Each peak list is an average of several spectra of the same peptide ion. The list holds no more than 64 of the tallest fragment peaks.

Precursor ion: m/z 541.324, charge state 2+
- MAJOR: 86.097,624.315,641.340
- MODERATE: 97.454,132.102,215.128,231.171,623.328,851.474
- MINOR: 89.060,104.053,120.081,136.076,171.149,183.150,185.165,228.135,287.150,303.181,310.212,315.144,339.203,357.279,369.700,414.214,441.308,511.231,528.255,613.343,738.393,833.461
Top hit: QWVNLPLVL [almost certain]
PTMs: none; Chemical formula: C53H84N12O12; Matched intensity: 76%; Bond coverage: 7 of 8; Order taken from the database: Q1-W2
Assigned peaks:
86.10 → immonium L/I
641.34 → b5+
624.32 → b5-NH3+
231.17 → y2+
132.10 → y1+
623.33 → b5-H2O+
851.47 → b7+
528.26 → b4+
833.46 → b7-H2O+
738.39 → b6+
511.23 → b4-NH3+
414.21 → b3+
613.34 → a5+
310.21 → int(PLV)
315.14 → b2+
228.14 → int(NL)
441.31 → y4+
287.15 → a2+

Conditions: The sample was taken from Escherichia coli. The fragments were produced by HCD.